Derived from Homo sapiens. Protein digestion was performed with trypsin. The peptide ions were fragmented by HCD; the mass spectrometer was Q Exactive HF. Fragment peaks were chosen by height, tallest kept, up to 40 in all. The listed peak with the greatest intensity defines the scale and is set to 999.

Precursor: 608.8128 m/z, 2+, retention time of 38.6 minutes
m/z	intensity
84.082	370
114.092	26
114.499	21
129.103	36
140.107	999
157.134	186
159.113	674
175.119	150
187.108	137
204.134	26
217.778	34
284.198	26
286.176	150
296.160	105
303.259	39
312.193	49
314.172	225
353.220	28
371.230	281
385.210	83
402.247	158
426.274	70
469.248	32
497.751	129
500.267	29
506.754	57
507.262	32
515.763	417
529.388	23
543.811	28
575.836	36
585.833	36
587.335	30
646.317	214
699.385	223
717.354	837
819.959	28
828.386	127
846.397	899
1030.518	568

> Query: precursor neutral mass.
(m/z − 1.00728) × 2 = 1215.611 Da.

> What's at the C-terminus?
Arginine, R.

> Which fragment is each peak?
  159.113 a2
  175.119 y1
  187.108 b2
  284.198 internal-VK[Propionyl]
  286.176 internal-K[Propionyl]E-CO
  296.160 internal-K[Propionyl]E-H2O
  314.172 internal-K[Propionyl]E
  353.220 b3-H2O
  371.230 b3
  385.210 internal-K[Propionyl]EA
  402.247 y3
  500.267 b4
  506.754 y8-H2O^2
  515.763 y8^2
  646.317 y5
  717.354 y6
  828.386 y7-H2O
  846.397 y7
  1030.518 y8

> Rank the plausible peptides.
- SVK[Propionyl]EAEDNIR, 0.90